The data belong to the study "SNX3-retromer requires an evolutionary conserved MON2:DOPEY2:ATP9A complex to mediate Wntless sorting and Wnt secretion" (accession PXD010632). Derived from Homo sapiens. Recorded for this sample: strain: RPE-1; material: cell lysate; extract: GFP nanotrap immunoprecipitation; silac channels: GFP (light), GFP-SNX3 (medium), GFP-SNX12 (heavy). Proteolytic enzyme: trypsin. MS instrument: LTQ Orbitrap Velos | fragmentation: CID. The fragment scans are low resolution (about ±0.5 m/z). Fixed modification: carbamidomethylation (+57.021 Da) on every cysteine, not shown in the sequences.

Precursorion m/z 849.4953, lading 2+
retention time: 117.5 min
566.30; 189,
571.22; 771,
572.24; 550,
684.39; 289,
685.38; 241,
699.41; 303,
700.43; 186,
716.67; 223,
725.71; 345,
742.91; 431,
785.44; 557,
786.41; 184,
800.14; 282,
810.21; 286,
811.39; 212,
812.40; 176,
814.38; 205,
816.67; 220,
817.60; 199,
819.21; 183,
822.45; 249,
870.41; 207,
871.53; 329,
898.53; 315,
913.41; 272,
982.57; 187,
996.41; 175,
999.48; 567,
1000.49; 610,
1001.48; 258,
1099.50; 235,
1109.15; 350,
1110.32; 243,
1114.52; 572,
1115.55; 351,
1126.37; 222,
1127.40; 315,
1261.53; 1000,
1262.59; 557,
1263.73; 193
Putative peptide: VNSK[Label:13C(6)15N(2)]FDTIYQILLK[Label:13C(6)15N(2)]
Match probability: 0.90
Modifications: a heavy SILAC label on K4 and a heavy SILAC label on K14 | Calculated monoisotopic mass: 1696.9735 Da | Mass error: +1.5 ppm | Species: Homo sapiens
What each peak is: 785.44 y6, 898.53 y7, 999.48 y8, 1114.52 y9, 1261.53 y10, 742.91 y12(2+), 913.41 b8, 982.57 y8-17, 566.30 b5-18, 699.41 b6 or y11(2+), 800.14 b7 or y13(2+), 786.41 y6 isotope, 1115.55 y9 isotope, 1262.59 y10 isotope